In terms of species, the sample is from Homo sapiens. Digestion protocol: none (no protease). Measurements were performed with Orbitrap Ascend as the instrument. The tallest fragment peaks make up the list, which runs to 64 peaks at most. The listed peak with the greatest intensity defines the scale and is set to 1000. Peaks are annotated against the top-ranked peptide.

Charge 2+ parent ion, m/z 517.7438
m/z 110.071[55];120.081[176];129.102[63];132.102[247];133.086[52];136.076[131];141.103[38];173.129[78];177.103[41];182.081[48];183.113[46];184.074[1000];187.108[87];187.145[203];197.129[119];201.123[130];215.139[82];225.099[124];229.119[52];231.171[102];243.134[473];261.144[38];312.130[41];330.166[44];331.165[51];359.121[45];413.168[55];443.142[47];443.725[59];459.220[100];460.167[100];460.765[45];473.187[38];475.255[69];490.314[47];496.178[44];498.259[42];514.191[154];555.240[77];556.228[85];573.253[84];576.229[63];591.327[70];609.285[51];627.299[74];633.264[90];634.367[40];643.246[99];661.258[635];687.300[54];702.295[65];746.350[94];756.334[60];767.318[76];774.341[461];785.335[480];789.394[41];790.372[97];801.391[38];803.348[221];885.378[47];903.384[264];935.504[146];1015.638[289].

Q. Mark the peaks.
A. H immonium = 110.071, F immonium = 120.081, y1 = 132.102, b2 = 225.099, y2-H2O = 243.134, y2 = 261.144, b3 = 312.130, b5-H2O = 496.178, b5 = 514.191, a6 = 633.264, b6-H2O = 643.246, b6 = 661.258, a7 = 746.350, b7-H2O = 756.334, b7 = 774.341, b8-H2O = 885.378, b8 = 903.384

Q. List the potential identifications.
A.
  SHSSDFIEL, 99%

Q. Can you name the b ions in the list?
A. b2, b3, b5, b6, b7 and b8.

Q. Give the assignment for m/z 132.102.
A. The ion y1 accounts for m/z 132.102: the last residue (L), charge 1+.

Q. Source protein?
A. Transmembrane and coiled-coil domain-containing protein 6 (TMCO6, Q96DC7), residues 160 to 168.

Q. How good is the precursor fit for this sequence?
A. The m/z calculates to 517.7431, so the error is +1.4 ppm.